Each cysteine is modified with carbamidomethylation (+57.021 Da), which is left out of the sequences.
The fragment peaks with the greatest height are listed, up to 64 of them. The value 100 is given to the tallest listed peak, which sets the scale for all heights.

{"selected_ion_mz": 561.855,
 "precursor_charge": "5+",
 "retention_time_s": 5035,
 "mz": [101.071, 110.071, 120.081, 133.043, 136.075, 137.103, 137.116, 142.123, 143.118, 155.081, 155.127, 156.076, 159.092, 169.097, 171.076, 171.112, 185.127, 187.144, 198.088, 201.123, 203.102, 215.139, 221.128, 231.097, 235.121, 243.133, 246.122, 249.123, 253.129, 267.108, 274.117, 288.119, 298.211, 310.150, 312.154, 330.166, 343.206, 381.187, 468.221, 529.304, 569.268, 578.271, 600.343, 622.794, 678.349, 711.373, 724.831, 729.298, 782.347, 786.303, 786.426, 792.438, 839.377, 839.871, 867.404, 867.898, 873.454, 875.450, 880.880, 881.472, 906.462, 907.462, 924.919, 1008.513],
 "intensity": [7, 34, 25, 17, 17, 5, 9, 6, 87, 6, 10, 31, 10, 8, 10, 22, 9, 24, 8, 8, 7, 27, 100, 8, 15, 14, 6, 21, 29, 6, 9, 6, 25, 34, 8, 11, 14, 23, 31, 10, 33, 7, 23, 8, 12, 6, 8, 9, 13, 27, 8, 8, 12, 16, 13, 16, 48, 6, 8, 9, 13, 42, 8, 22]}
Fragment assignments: 143.118: a2, 310.150: y3, 110.071: Imm-H, 569.268: y6, 468.221: y5, 156.076: y1, 253.129: y2, 120.081: Imm-F, 381.187: y4, 171.112: b2, 133.043: Imm-C(cam), 867.898: b16^2+i, 235.121: y2-H2O, 867.404: b16^2, 729.298: y7, 288.119: int(TEG)
ID: GLTEGLHGFHVHEFGDNTAGCTSAGPH, 0.90
Modified residues: only the fixed ones
Monoisotopic mass: 2804.2361 Da
Explained intensity: 38%
Observed mass: 2804.239 Da

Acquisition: The sample analysed here came from Homo sapiens. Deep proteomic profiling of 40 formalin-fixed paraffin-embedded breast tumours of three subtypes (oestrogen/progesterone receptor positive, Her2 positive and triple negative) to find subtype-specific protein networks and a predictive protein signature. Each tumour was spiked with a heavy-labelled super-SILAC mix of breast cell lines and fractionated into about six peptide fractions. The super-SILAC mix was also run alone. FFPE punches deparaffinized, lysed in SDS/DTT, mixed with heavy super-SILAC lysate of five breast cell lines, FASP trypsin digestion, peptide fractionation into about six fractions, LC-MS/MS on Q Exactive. Precursors were fragmented using HCD.